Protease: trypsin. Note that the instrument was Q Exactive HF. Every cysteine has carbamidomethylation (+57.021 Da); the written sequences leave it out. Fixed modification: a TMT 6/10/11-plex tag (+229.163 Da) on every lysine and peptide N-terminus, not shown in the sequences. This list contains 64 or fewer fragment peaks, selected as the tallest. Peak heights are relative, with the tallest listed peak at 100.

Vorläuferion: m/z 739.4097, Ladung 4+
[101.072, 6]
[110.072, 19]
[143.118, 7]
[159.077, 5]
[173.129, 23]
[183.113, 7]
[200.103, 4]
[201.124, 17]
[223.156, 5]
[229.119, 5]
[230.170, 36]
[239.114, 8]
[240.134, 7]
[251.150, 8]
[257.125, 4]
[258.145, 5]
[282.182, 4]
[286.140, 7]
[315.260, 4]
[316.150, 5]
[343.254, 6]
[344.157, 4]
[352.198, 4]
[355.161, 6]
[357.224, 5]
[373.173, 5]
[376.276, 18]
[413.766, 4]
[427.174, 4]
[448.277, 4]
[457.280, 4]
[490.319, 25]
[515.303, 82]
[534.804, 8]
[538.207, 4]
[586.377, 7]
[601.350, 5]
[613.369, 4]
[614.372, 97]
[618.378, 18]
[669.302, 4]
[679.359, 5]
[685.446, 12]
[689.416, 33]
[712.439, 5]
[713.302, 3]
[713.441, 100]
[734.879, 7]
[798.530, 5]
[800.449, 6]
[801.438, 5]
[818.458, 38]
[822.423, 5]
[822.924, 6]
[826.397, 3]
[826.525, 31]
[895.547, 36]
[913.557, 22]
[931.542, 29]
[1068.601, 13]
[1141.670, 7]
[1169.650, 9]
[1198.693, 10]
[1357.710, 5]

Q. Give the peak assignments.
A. 101.07 = Imm-Q, 110.07 = Imm-H, 159.08 = int SA, 173.13 = int LS-CO, 183.11 = int LS-H2O, 200.10 = int AQ, 201.12 = int LS, 223.16 = int HL-CO, 229.12 = int ID, 230.17 = tag ion, 239.11 = int TH, 240.13 = int GIS-H2O, 251.15 = int HL, 257.13 = int AQG, 258.15 = int GIS, 286.14 = int IDG, 315.26 = a1, 316.15 = int SID, 343.25 = b1, 344.16 = int SAQG, 352.20 = int THL, 373.17 = int SIDG, 376.28 = y1, 427.17 = int GMTH, 490.32 = y2, 515.30 = b3, 534.80 = y7(2+), 586.38 = a4, 601.35 = y3-NH3, 614.37 = b4, 618.38 = y3, 679.36 = y10(2+), 685.45 = a5, 689.42 = y4, 713.44 = b5, 734.88 = y11-NH3(2+), 798.53 = a6, 800.45 = y5-H2O, 801.44 = y5-NH3, 818.46 = y5, 822.42 = y13(2+), 822.92 = y13(2+)+i, 826.53 = b6, 895.55 = b7-H2O, 913.56 = b7, 931.54 = y6, 1068.60 = y7, 1141.67 = b9, 1169.65 = y8, 1198.69 = b10, 1357.71 = y10

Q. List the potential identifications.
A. IGDVVLSIDGISAQGMTHLEAQNK
Chance of being right: 99%
Not ruled out: -

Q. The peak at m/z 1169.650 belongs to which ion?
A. That peak, m/z 1169.650, is y8: the last 8 residues (THLEAQNK), charge 1+.

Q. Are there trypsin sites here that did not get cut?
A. Count: 0.

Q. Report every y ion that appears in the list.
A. y1, y2, y3, y4, y5, y6, y7, y8, y10 and y13.

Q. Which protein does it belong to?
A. PDZ and LIM domain protein 5 (Pdlim5, Q8CI51), residues 46 to 69.